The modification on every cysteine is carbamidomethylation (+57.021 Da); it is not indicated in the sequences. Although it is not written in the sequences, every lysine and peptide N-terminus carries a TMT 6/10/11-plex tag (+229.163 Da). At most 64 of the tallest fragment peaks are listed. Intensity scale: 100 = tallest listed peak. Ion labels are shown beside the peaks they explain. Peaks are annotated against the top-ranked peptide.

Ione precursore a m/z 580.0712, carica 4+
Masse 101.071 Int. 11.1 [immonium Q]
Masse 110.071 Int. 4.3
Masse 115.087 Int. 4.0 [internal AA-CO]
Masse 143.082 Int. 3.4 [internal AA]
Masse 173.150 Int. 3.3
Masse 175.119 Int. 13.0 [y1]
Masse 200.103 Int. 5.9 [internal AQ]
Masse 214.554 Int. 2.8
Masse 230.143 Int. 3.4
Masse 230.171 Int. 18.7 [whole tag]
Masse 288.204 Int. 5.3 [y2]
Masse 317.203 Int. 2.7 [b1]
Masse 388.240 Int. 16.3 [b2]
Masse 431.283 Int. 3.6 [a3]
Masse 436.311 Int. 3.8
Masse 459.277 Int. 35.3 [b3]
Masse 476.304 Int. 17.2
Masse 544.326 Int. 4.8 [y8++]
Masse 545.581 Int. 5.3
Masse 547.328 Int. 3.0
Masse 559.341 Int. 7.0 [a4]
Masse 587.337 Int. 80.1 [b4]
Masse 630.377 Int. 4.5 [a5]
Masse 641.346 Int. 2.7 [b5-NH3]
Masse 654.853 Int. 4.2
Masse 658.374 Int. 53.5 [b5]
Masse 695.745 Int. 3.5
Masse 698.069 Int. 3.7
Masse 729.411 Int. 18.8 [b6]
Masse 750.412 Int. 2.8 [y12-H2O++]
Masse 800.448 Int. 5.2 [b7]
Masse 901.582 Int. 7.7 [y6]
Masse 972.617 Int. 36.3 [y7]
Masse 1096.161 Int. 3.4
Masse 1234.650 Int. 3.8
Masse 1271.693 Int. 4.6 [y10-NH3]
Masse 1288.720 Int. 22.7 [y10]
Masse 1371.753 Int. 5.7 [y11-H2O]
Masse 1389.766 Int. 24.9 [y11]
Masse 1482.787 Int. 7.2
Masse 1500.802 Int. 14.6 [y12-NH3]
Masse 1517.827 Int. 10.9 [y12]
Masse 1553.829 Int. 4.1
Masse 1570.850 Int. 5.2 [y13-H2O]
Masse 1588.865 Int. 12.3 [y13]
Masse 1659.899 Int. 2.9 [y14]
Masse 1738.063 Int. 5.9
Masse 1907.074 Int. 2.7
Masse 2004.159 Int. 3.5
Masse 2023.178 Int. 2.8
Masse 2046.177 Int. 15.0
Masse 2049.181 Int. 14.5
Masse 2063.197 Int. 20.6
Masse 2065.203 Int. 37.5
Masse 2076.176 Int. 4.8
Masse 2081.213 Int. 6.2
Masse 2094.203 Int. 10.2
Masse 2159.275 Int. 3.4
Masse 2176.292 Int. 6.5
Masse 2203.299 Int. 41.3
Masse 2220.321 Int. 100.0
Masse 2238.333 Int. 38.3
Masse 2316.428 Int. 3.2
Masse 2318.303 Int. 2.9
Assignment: SAAQAAAQTNSN[Deamidated]AAGKQLR
Probability: 0.98
Mods: deamidation on N12
Formula: C90[13C]8H167N29[15N]2O33
Monoisotopic mass: 2316.2552 Da
Mass error: +0.2 ppm
Explained intensity: 53%
Protein match: SERPINE1 mRNA-binding protein 1 (SERBP1, Q8NC51)
Organism: Homo sapiens
Precursor neutral mass: 2316.256 Da

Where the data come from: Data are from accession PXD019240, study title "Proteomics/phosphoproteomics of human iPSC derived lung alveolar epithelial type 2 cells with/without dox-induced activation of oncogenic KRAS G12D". The origin of the sample is Homo sapiens. Experimental condition: strain: iPSC line with NKX2-1 GFP and SFTPC tdTomato reporters; material: iPSC-derived alveolar epithelial type 2 cells; genotype: doxycycline-inducible KRAS G12D in AAVS1; extract: whole proteome; tmt mix: doxycycline vs vehicle. Enzymatic digestion was performed using trypsin. The spectra were recorded on Q Exactive HF-X. Fragment m/z values are singly charged equivalents where a charge could be assigned, and as recorded otherwise.